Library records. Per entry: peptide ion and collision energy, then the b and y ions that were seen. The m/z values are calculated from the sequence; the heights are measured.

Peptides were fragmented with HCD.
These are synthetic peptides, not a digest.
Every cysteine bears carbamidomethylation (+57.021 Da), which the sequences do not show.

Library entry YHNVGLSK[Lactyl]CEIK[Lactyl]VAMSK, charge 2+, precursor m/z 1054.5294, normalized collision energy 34
147.11;15 y1
234.14;32 y2
301.13;100 b2
365.19;6 y3
415.17;39 b3
436.22;26 y4
514.24;12 b4
535.29;15 y5
571.26;9 b5
684.35;8 b6
712.86;8 y11(2+)
735.41;11 y6
848.49;8 y7

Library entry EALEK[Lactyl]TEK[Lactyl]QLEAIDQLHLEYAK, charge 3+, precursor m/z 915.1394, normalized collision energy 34
147.11;100 y1
201.09;77 b2
218.15;48 y2
314.17;42 b3
381.21;53 y3
510.26;87 y4
558.79;20 y9(2+)
760.40;58 y6
1001.54;44 y8
1116.57;64 y9
1117.58;25 b18(2+)
1229.65;33 y10
1300.69;91 y11
1429.73;71 y12
1542.82;36 y13

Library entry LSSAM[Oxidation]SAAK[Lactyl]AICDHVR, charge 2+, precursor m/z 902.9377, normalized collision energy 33
175.12;100 y1
201.12;12 b2
274.19;12 y2
359.19;7 b4
411.25;44 y3
506.23;6 b5
735.33;6 b8
935.45;11 b9

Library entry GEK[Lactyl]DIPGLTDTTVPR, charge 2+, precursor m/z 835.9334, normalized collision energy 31
175.12;7 y1
187.07;4 b2
272.17;21 y2
371.24;6 y3
387.19;22 b3
502.21;33 b4
528.79;4 y10(2+)
573.34;9 y5
585.33;2 y11(2+)
600.29;1 b11(2+)
615.30;11 b5
688.36;3 y6
712.35;1 b6
742.90;1 y13(2+)
769.37;2 b7
789.41;6 y7
882.46;1 b8
902.49;1 y8
959.52;7 y9
983.50;1 b9
1056.57;100 y10
1169.65;6 y11
1199.58;1 b11
1284.68;6 y12
1300.63;1 b12
1399.70;1 b13
1484.80;1 y13

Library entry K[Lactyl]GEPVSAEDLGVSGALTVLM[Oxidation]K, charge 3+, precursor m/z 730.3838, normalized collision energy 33
147.11;30 y1
258.14;22 b2
294.15;33 y2
371.19;5 b7(2+)
387.19;59 b3
407.23;39 y3
435.71;6 b8(2+)
484.24;14 b4
493.23;9 b9(2+)
506.30;22 y4
549.77;6 b10(2+)
578.28;10 b11(2+)
583.31;60 b5
607.35;40 y5
627.81;6 b12(2+)
660.37;2 y13(2+)
670.34;16 b6
720.43;26 y6
735.36;3 b15(2+)
741.38;30 b7
791.47;15 y7
848.49;54 y8
870.42;15 b8
935.52;90 y9
985.45;100 b9
1034.59;12 y10
1091.61;32 y11
1098.53;9 b10
1155.55;51 b11
1254.62;4 b12

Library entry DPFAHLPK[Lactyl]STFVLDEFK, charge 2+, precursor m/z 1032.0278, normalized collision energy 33
147.11;56 y1
213.09;22 b2
294.18;29 y2
423.22;16 y3
568.25;31 b5
651.33;12 y5
681.34;53 b6
750.40;13 y6
778.39;30 b7
1085.55;14 y9
1313.65;15 b11
1382.72;100 y11
1495.80;25 y12
1632.86;36 y13

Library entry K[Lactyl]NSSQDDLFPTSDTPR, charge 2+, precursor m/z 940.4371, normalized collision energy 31
175.12;8 y1
272.17;9 y2
315.17;25 b2
373.22;16 y3
402.20;13 b3
488.25;3 y4
489.23;4 b4
575.28;7 y5
617.29;2 b5
676.33;3 y6
732.32;3 b6
773.38;100 y7
847.34;4 b7
853.38;1 b15(2+)
920.45;26 y8
960.43;2 b8
1033.53;8 y9
1107.50;1 b9
1148.56;10 y10
1204.55;1 b10
1263.59;11 y11
1391.64;7 y12
1392.63;2 b12
1478.68;5 y13
1565.71;7 y14
1608.70;1 b14
1679.75;1 y15

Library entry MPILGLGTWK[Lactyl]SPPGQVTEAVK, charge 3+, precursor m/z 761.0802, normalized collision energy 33
147.11;27 y1
246.18;7 y2
317.22;6 y3
342.18;16 b3
455.27;6 b4
464.76;20 y9(2+)
512.29;8 b5
513.28;100 y10(2+)
547.31;13 y5
625.37;8 b6
646.38;6 y6
677.37;5 b12(2+)
682.40;6 b7
783.44;10 b8
831.46;15 y8
928.51;79 y9
969.52;13 b9
1025.56;97 y10
1112.59;40 y11

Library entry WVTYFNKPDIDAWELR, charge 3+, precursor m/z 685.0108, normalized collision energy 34
175.12;24 y1
286.15;11 b2
288.20;28 y2
387.20;3 b3
417.25;3 y3
557.78;3 y9(2+)
603.32;4 y4
621.83;5 y10(2+)
674.36;20 y5
678.85;2 y11(2+)
752.38;4 y12(2+)
789.39;11 y6
811.38;15 b6
833.91;3 y13(2+)
884.44;8 y14(2+)
902.47;14 y7
933.97;2 y15(2+)
1017.50;8 y8
1114.55;100 y9
1242.65;7 y10
1356.69;9 y11
1503.76;3 y12

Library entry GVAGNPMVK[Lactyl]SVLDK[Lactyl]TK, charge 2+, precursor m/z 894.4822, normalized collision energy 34
147.11;16 y1
157.10;26 b2
228.13;29 b3
248.16;10 y2
285.16;7 b4
399.20;7 b5
448.28;25 y3
563.30;29 y4
581.34;7 y9(2+)
627.29;4 b7
676.39;40 y5
695.39;57 y11(2+)
726.36;5 b8
775.46;19 y6
862.49;79 y7
1062.60;76 y8
1161.67;55 y9
1292.71;21 y10
1389.77;100 y11
1560.83;6 y13

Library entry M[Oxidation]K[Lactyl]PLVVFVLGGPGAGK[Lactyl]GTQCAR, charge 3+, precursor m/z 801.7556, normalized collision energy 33
175.12;100 y1
329.19;26 b5(2+)
348.16;54 b2
452.25;22 b7(2+)
616.30;97 y12(2+)
644.81;20 y13(2+)
657.36;40 b5
756.42;63 b15(2+)
756.43;63 b6
903.50;83 b7
949.45;41 y8
1002.57;40 b8
1077.51;47 y10
1231.58;67 y12
1288.61;30 y13

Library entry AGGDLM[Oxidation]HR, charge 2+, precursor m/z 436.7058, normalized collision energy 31
129.07;45 b2
175.12;73 y1
186.09;19 b3
286.65;16 y4(2+)
301.11;15 b4
312.18;31 y2
344.17;3 y5(2+)
372.68;30 y6(2+)
401.19;100 y7(2+)
414.20;5 b5
459.21;42 y3
572.30;11 y4
687.32;5 y5
698.29;5 b7
744.35;22 y6
801.37;16 y7

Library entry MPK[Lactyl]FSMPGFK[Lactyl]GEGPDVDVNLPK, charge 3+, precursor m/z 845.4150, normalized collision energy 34
147.11;43 y1
244.17;100 y2
357.25;11 y3
429.22;34 b3
471.29;25 y4
498.77;12 y9(2+)
570.36;19 y5
576.29;15 b4
663.32;27 b5
685.39;37 y6
720.37;14 y13(2+)
784.46;16 y7
794.36;37 b6
899.48;16 y8
936.46;11 y17(2+)
948.43;14 b8
996.54;38 y9
1053.56;66 y10
1239.62;48 y12